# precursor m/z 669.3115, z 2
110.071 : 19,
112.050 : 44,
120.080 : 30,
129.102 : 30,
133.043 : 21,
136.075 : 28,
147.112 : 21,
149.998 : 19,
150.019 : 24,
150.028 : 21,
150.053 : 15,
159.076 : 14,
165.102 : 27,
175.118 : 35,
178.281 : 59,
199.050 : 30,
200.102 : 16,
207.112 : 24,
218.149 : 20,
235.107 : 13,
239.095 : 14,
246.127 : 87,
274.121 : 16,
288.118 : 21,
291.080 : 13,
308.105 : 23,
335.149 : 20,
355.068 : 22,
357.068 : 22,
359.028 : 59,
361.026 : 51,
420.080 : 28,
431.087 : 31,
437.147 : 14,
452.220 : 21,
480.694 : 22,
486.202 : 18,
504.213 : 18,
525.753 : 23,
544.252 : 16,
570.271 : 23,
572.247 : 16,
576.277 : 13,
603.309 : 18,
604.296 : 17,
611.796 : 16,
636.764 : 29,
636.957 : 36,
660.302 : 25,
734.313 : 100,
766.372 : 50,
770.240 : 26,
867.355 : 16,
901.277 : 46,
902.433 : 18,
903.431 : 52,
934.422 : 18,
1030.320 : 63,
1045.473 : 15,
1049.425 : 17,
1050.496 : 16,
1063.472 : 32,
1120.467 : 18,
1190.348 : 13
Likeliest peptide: DATFHYGEQAAK
Assignment confidence: near certain
PTMs: none
Monoisotopic mass: 1336.6048 Da
Intensity explained: 28%
Bond coverage: 9 of 11
Source protein: Immunoglobulin superfamily member 3 (IGSF3, O75054)
Position in protein: 873-884
Neutral mass: 1336.608 Da
Stretches of unproven order: G7-Q9
Fragment assignments:
y1 147.112
y2 218.149
y6 603.309
y7 766.372
y8 903.431
y8²⁺ 452.220
y9 1050.496
y9²⁺ 525.753
y10²⁺ 576.277
y11²⁺ 611.796
b3 288.118
b5 572.247
b9 1049.425
b10 1120.467
y1-H2O 129.102
a2 159.076
a5 544.252
p-H2O²⁺ 660.302
H immonium 110.071
F immonium 120.080
Y immonium 136.075

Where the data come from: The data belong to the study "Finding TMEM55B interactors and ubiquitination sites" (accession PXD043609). Derived from Homo sapiens. The study asks how the lysosomal protein TMEM55B coordinates cellular responses to oxidative stress. GFP-tagged TMEM55B (wild type or the PPXY-motif mutant P66A) was immunoprecipitated from U2OS cells treated with or without sodium arsenite, and the interactors and ubiquitination sites of TMEM55B were identified by mass spectrometry. The sample: strain: U2OS; material: cells; genotype: overexpression of TMEM55B-GFP; extract: GFP immunoprecipitation, gel bands. The proteins had been digested by trypsin. The peptide ions were fragmented by HCD; the mass spectrometer was Orbitrap Fusion Lumos.